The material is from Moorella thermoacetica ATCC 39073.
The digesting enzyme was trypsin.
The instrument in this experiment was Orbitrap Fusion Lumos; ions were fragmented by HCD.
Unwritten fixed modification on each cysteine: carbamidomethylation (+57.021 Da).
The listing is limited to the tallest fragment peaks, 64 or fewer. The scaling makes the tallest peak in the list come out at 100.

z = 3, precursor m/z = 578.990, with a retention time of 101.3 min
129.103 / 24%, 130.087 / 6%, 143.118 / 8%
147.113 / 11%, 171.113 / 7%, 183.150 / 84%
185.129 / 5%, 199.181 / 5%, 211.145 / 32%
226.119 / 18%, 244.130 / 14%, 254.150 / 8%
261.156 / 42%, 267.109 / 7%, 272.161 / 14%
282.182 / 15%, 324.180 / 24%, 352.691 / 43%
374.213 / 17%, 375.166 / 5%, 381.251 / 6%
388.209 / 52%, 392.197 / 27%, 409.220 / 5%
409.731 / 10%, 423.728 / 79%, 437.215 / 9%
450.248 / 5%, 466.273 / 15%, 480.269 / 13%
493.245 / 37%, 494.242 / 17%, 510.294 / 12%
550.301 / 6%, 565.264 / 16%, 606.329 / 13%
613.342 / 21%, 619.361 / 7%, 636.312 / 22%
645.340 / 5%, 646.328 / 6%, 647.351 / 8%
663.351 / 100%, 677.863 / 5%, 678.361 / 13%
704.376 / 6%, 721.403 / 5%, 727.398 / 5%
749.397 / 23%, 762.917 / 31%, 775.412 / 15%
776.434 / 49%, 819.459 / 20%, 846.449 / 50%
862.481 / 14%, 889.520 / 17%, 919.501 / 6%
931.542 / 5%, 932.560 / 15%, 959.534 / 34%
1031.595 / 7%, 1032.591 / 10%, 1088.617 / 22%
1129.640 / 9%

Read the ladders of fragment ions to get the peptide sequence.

The precursor's neutral mass is 1733.948 Da, given m/z 578.990 and charge 3+.

y ladder as read from the C-terminus, with water plus a proton (19.018) as the base:
y1 147.113: +128.095 = K
y2 261.156: +114.043 = N
y3 392.197: +131.041 = M
y4 493.245: +101.048 = T
y5 606.329: +113.084 = L/I
y6 663.351: +57.022 = G
y7 776.434: +113.083 = L/I
y8 889.520: +113.086 = L/I
y10 1031.595: +142.075 = perhaps A + A
y11 1088.617: +57.022 = G
Difference between MH+ and the last y ion: 646.34 = an unresolved gap

b series | from N-terminus | start H+ (1.007):
b2 211.145: +210.138 = a gap (could be L/I + P, in either order)
b3 282.182: +71.037 = A
b4 381.251: +99.069 = V
b5 510.294: +129.043 = E
b6 647.351: +137.057 = H
b7 704.376: +57.025 = G
b8 775.412: +71.036 = A
b9 846.449: +71.037 = A
b10 959.534: +113.085 = L/I
b12 1129.640: +170.106 = a gap (could be A + V, or G + L/I, in either order)

Result: [gap 210.138]AVEHGAALLGLTMNK, incomplete where a mass is shown. L stands for leucine or isoleucine, which have the same mass.

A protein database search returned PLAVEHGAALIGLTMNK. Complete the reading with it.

210.138 = PL (calculated 210.137)
Its calculated mass is 1733.950 Da, and the precursor gives 1733.948.

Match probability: 99%
Labelled peaks:
- 663.351: y6
- 183.150: a2
- 423.728: b9++
- 388.209: b8++
- 846.449: b9
- 776.434: y7
- 352.691: b7++
- 261.156: y2
- 493.245: y4
- 959.534: b10
- 211.145: b2
- 762.917: y15++
- 392.197: y3
- 129.103: y1-H2O
- 324.180: b6++
- 1088.617: y11
- 613.342: y12++
- 819.459: y16++
- 889.520: y8
- 775.412: b8
- 282.182: b3
- 244.130: y2-NH3
- 272.161: GLT internal
- 606.329: y5
- 480.269: b10++
- 510.294: b5
- 147.113: y1
- 1129.640: b12
- 437.215: AVEH internal
- 647.351: b6
- 254.150: GLT-H2O internal
- 143.118: AV-CO internal
- 1031.595: y10
- 267.109: EH internal
- 619.361: a6
- 171.113: AV internal
- 130.087: y1-NH3
- 704.376: b7
- 646.328: y6-NH3
- 381.251: b4
- 727.398: y14++
- 677.863: y13++
- 645.340: y6-H2O
- 185.129: LA internal
- 931.542: a10